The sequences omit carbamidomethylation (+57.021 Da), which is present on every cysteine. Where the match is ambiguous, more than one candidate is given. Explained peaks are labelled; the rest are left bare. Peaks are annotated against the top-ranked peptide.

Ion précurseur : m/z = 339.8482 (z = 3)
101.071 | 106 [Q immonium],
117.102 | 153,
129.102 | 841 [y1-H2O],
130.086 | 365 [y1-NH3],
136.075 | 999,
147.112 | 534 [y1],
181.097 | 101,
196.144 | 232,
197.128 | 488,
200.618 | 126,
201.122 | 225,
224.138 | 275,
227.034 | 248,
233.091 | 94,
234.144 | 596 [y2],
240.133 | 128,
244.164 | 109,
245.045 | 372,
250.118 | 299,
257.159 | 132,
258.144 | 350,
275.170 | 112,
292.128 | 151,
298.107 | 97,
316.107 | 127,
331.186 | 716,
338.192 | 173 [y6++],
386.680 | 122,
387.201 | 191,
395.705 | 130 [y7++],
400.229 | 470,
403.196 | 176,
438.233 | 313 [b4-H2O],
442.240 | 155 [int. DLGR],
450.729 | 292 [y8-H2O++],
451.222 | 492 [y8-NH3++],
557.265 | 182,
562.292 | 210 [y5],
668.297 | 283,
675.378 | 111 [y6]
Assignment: VQDLGRDSK
Confidence: 99%
Modified residues: none; Chemical formula: C41H72N14O16; Precursor error: -2.3 ppm; Matched intensity: 38%; Bond coverage: 5 of 8; Taxon: Homo sapiens; Order not shown by the fragments: V1-Q2, G5-D7

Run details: The sample was obtained from Homo sapiens. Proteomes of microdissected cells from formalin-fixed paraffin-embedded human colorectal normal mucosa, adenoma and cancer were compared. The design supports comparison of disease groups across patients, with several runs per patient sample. Sample conditions: material: colorectal tissue, microdissected cells (FFPE); clinical group: normal mucosa. Proteolytic enzyme: trypsin. Fragmentation was carried out by HCD.